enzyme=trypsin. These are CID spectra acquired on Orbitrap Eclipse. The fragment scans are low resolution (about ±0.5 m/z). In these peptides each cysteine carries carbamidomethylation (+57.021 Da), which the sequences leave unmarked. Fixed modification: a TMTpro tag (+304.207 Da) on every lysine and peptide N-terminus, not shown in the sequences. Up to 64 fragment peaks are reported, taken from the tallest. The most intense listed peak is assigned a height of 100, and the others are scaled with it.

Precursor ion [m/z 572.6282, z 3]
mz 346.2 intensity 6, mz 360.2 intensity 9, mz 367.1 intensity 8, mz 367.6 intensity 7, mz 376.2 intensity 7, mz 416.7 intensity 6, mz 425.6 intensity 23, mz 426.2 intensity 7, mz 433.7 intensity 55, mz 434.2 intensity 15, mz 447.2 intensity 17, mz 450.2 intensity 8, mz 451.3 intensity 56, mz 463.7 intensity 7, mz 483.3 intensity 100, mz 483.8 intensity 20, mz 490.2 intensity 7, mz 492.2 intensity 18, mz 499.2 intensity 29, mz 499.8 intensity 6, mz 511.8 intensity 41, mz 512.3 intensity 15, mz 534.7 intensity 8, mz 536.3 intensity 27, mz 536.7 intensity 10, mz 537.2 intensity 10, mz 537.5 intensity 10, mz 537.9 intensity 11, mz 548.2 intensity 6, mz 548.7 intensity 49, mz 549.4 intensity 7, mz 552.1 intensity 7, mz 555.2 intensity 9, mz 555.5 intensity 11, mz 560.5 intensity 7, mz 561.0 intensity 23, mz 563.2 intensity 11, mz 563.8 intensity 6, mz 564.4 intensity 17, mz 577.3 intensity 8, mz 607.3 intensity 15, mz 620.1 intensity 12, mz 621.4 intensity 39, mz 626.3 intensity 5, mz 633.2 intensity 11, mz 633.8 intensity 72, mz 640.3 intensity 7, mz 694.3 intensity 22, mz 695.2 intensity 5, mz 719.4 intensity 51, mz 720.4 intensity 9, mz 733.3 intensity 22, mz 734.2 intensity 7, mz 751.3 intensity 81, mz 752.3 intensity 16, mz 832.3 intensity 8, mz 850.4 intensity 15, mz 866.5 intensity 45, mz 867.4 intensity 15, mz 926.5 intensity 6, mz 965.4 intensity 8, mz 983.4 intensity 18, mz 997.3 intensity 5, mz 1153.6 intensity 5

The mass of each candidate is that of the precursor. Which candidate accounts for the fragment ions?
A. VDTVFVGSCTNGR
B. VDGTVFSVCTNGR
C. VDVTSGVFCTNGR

A

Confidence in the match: 99%
What each peak is: 346.2 -> y(3), 447.2 -> y(4), 607.3 -> y(5), 694.3 -> y(6), 751.3 -> y(7), 850.4 -> y(8), 425.6 -> y(8)²⁺, 997.3 -> y(9), 499.2 -> y(9)²⁺, 548.7 -> y(10)²⁺, 719.4 -> b(4), 866.5 -> b(5), 483.3 -> b(6)²⁺, 511.8 -> b(7)²⁺, 555.5 -> b(8)²⁺, 733.3 -> y(7)-H2O, 832.3 -> y(8)-H2O, 416.7 -> y(8)-H2O²⁺, 490.2 -> y(9)-H2O²⁺, 626.3 -> b(9)-H2O²⁺, 695.2 -> y(6) iso1, 720.4 -> b(4) iso1, 734.2 -> y(7)-H2O iso1, 752.3 -> y(7) iso1, 867.4 -> b(5) iso1